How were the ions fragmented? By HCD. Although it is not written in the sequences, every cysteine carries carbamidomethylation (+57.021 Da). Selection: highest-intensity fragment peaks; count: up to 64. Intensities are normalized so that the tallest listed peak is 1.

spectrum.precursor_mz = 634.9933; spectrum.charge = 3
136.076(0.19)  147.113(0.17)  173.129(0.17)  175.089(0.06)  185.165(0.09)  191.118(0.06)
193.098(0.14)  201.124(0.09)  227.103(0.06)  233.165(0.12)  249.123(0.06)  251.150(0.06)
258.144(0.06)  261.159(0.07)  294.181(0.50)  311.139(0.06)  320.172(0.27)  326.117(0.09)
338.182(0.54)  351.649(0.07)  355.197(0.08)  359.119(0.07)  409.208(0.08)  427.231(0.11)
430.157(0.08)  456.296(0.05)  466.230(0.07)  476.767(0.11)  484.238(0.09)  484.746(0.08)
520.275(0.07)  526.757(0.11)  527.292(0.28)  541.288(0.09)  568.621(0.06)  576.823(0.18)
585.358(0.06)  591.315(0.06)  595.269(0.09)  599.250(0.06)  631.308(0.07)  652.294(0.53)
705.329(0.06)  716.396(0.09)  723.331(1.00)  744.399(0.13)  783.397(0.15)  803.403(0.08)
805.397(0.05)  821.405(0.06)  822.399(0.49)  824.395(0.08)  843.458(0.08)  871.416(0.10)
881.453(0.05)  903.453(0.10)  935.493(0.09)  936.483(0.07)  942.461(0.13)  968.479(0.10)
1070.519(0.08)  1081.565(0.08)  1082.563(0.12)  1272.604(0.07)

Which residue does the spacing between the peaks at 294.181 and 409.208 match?
gap=115.027; residue=aspartate (D); residue mass=115.027

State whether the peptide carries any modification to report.
No, there is none to report.

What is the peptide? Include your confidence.
SLHPEKEFLVAGGEDFK, firm, 99%

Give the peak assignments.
{"147.113": "y1", "173.129": "a2", "201.124": "b2", "227.103": "int. PE", "233.165": "int. FL-CO", "251.150": "int. LH", "258.144": "int. EK", "261.159": "int. FL", "294.181": "y2", "320.172": "b3-H2O", "338.182": "b3", "355.197": "int. PEK", "359.119": "int. GGED", "409.208": "y3", "484.238": "int. PEKE", "484.746": "b8 2+", "541.288": "b9 2+", "595.269": "y5", "631.308": "int. PEKEF", "652.294": "y6", "723.331": "y7", "783.397": "y14 2+", "803.403": "b7-H2O", "805.397": "b15 2+", "822.399": "y8", "968.479": "b8", "1081.565": "b9"}

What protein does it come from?
Serine-threonine kinase receptor-associated protein (STRAP, Q9Y3F4), residues 230 to 246.